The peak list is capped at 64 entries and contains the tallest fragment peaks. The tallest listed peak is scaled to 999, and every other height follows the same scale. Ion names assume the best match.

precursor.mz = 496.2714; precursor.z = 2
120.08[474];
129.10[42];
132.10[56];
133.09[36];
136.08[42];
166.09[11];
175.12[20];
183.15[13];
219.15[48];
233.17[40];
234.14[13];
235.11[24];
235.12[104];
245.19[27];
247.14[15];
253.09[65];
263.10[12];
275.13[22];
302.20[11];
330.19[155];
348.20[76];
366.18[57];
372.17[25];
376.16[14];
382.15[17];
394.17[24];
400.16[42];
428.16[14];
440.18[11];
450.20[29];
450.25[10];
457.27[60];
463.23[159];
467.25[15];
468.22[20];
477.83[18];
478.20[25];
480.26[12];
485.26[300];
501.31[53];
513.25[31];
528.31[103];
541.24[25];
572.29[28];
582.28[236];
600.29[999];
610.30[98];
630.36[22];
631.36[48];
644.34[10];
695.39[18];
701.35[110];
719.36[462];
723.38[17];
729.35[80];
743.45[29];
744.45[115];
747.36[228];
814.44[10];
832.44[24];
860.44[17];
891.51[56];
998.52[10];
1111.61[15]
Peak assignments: 132.10 y1, 245.19 y2, 644.34 y5, 235.12 b2, 348.20 b3, 485.26 b4, 600.29 b5, 747.36 b6, 860.44 b7, 330.19 b3-H2O, 467.25 b4-H2O, 582.28 b5-H2O, 729.35 b6-H2O, 457.27 a4, 572.29 a5, 719.36 a6, 832.44 a7, 235.11 int DF-CO, 253.09 int HD, 263.10 int DF, 366.18 int LHD, 400.16 int HDF, 463.23 int PLHD, 513.25 int LHDF, 610.30 int PLHDF, 723.38 int PLHDFI, 120.08 imm(F)
What it could be:
* HPLHDFIL [99%]
Modified residues: none | Monoisotopic mass: 990.5287 Da | Precursor error: -0.5 ppm | Explained intensity: 77% | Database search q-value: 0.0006 | Residues whose order the peaks leave open: H1-P2

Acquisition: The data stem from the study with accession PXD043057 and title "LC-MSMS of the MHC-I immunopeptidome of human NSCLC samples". The specimen is from Homo sapiens. Sample details: material: lung tumor tissue; clinical group: non-small cell lung carcinoma; extract: MHC class I immunoprecipitation (W6/32), eluted peptides. The workflow contained no protease digestion step. Data acquired on orbitrap.